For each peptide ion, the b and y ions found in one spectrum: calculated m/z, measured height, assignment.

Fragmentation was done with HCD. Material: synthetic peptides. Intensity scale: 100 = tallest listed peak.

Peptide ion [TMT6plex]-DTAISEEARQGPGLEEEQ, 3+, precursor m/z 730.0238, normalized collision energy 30
147.08	92 y1
276.12	14 y2
345.20	20 b1
405.16	3 y3
446.24	6 b2
517.28	15 b3
534.20	3 y4
601.81	43 b9^2
630.37	19 b4
665.84	33 b10^2
694.35	57 b11^2
717.40	9 b5
742.88	3 b12^2
771.39	57 b13^2
801.36	12 y7
827.93	79 b14^2
846.44	11 b6
858.38	5 y8
892.45	100 b15^2
956.98	80 b16^2
975.48	7 b7
1021.50	69 b17^2
1142.54	5 y10

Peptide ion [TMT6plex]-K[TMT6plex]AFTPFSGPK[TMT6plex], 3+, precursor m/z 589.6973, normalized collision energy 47
237.17	18 y2^2
265.68	2 y3^2
294.22	55 b1^2
329.74	97 b2^2
376.28	68 y1
403.27	100 b3^2
453.79	49 b4^2
473.33	89 y2
530.35	66 y3
575.85	4 b6^2
587.43	57 b1
617.38	85 y4
658.47	28 b2
764.45	24 y5
805.53	20 b3
861.50	26 y6
906.58	9 b4
962.55	2 y7
1109.62	2 y8
1180.66	1 y9

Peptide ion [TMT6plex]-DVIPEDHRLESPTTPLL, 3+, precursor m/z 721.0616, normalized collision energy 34
132.10	6 y1
245.19	34 y2
342.24	100 y3
345.20	41 b1
443.29	11 y4
444.27	63 b2
557.35	94 b3
596.32	19 b8^2
652.86	8 b9^2
717.38	37 b10^2
760.90	49 b11^2
783.45	9 b5
809.43	3 b12^2
859.46	3 y15^2
859.95	36 b13^2
898.47	76 b6
910.47	59 b14^2
1015.54	5 b16^2
1035.53	3 b7

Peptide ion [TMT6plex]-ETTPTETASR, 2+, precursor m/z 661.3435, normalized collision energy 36
175.12	63 y1
262.15	7 y2
333.19	8 y3
359.21	67 b1
381.19	3 y7^2
434.24	56 y4
460.26	39 b2
482.24	3 y9^2
561.31	100 b3
563.28	8 y5
664.33	5 y6
759.41	35 b5
761.38	75 y7
862.43	29 y8
888.45	68 b6
963.47	76 y9
989.50	27 b7
1060.54	21 b8
1147.57	31 b9

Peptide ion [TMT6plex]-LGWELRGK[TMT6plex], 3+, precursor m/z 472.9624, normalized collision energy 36
295.20	3 y3^2
343.25	11 b1
351.74	100 y4^2
376.28	8 y1
400.28	17 b2
416.27	1 y5^2
433.30	51 y2
492.80	7 b6^2
509.31	2 y6^2
521.31	1 b7^2
537.82	16 y7^2
586.36	32 b3
702.48	1 y4
715.40	54 b4
828.48	5 b5
1074.63	2 y7

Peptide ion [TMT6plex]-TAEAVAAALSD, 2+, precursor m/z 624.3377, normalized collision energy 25
221.08	35 y2
334.16	18 y3
405.20	6 y4
602.33	9 b4
701.40	29 b5
772.44	32 b6
843.48	41 b7
914.51	100 b8
1027.60	15 b9

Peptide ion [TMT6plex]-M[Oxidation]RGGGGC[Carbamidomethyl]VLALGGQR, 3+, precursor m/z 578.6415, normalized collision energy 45
175.12	100 y1
303.18	4 y2
357.72	12 y7^2
360.20	9 y3
377.21	3 b1
381.20	4 b6^2
417.22	71 y4
461.22	12 b7^2
510.75	9 b8^2
530.30	62 y5
533.31	3 b2
601.34	96 y6
647.35	9 b4
679.36	19 y14^2
714.43	68 y7
813.49	10 y8
973.52	4 y9
1030.55	6 y10
1087.57	5 y11
1144.59	8 y12
1201.61	18 y13

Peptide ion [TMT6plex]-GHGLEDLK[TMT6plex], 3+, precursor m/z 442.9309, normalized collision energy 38
212.63	100 b2^2
241.14	78 b3^2
245.18	2 y2^2
287.19	14 b1
297.68	14 b4^2
362.20	13 b5^2
376.28	83 y1
419.72	20 b6^2
424.25	26 b2
481.27	96 b3
489.36	49 y2
594.36	9 b4
604.39	30 y3
723.40	2 b5
733.43	17 y4
838.43	5 b6
846.51	1 y5

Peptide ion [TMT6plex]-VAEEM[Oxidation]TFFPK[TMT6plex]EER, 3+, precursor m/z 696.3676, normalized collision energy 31
175.12	66 y1
304.16	100 y2
329.24	37 b1
400.28	16 b2
433.20	2 y3
444.26	35 y5^2
517.80	25 y6^2
529.32	35 b3
591.33	47 y7^2
641.85	21 y8^2
658.36	44 b4
715.37	21 y9^2
779.89	17 y10^2
805.40	13 b5
827.95	11 b10^2
844.41	6 y11^2
879.93	45 y12^2
887.51	42 y5
892.47	65 b11^2
906.44	19 b6
956.99	34 b12^2
1034.58	16 y6
1053.51	11 b7
1181.65	8 y7
1200.58	7 b8

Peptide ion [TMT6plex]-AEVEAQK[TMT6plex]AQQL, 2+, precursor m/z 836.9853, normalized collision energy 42
132.10	2 y1
301.21	44 b1
430.25	100 b2
529.32	35 b3
607.86	31 b7^2
643.38	17 b8^2
658.36	74 b4
707.41	17 b9^2
729.40	36 b5
771.44	4 b10^2
816.51	11 y5
857.46	33 b6
944.57	5 y6
1015.61	9 y7
1144.65	6 y8
1243.72	3 y9
1372.76	3 y10

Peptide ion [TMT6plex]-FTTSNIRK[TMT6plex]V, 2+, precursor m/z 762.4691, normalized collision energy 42
377.24	100 b1
475.34	55 y2
478.29	55 b2
525.30	24 b7^2
579.33	21 b3
631.45	21 y3
666.37	27 b4
780.41	67 b5
893.49	23 b6
945.60	19 y6
1046.65	25 y7
1049.59	23 b7
1147.70	53 y8